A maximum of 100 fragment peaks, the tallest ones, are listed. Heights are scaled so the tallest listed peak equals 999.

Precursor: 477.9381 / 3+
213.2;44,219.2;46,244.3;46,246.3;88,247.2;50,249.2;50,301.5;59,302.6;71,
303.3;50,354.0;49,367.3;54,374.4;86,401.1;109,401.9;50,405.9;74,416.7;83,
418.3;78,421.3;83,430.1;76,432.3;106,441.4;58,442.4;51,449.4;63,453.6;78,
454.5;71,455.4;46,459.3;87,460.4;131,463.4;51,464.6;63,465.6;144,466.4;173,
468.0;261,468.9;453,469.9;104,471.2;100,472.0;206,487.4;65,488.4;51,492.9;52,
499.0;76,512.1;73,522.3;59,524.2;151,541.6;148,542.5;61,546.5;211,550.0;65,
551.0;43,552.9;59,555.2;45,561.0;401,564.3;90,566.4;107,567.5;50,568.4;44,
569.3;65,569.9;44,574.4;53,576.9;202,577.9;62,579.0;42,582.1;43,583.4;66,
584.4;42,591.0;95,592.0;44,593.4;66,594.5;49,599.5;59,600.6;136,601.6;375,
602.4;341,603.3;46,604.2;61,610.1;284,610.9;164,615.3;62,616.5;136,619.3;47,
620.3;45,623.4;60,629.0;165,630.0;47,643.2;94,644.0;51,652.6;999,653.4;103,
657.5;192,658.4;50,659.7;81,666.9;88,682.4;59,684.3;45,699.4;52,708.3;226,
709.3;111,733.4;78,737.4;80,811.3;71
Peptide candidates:
* KTAGIEVMDIAKR: 99%
Modifications: none
Explained intensity: 21%
Cleavages seen: 9 of 12
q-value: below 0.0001
Observed mass: 1430.792 Da
Order not fixed by the main ion series: G4-E6, K12-R13
Peak annotations: 303.3 (y2), 374.4 (y3), 416.7 (y7^2+), 487.4 (y4), 566.4 (y10^2+), 601.6 (y11^2+), 602.4 (y5), 603.3 (y5 isotope), 652.6 (y12^2+), 699.4 (b7), 733.4 (y6)

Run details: This one is from Magallana gigas. Sample conditions: material: gill mitochondria; extract: phosphoprotein-enriched mitochondrial proteins. For digestion, trypsin was used. Expect fragment mass errors of up to 0.5 m/z.